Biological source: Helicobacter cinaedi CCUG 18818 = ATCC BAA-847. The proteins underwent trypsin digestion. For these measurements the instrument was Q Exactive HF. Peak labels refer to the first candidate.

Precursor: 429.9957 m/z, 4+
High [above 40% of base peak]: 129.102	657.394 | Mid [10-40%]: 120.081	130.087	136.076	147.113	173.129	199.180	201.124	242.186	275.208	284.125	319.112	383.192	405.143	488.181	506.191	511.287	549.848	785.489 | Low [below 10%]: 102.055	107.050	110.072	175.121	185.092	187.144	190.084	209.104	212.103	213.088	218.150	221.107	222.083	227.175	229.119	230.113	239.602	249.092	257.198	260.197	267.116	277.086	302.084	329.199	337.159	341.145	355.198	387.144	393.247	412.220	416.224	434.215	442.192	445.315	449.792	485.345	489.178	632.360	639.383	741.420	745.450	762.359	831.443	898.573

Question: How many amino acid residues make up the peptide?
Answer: Its length is 15 residues.

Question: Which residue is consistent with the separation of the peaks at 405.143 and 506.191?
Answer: Delta = 101.048; match: threonine (T) (residue mass 101.048).

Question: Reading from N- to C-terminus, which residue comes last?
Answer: Lysine, written K.

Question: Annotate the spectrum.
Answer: y1 (147.113), y2 (275.208), y4 (445.315), y6 (657.394), y6++ (329.199), y7 (785.489), y7++ (393.247), y8 (898.573), y8++ (449.792), y10++ (549.848), b2 (277.086), b3 (405.143), b4 (506.191), y1-H2O (129.102), y1-NH3 (130.087), y2-H2O (257.198), y6-H2O (639.383), b2-CH4SO (213.088), b3-CH4SO (341.145), b4-CH4SO (442.192), b4-H2O (488.181), a2 (249.092), internal PDA (284.125), internal PDAV (383.192), internal KPDA (412.220), internal PDAVK (511.287), immonium E (102.055)

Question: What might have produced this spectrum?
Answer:
- M(+15.99)EQTLSIIKPDAVKK | 0.99

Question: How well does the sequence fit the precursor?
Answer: Taking 429.9946 as the calculated m/z, the error equals +2.6 ppm.

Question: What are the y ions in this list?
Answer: y1, y2, y4, y6, y7, y8 and y10.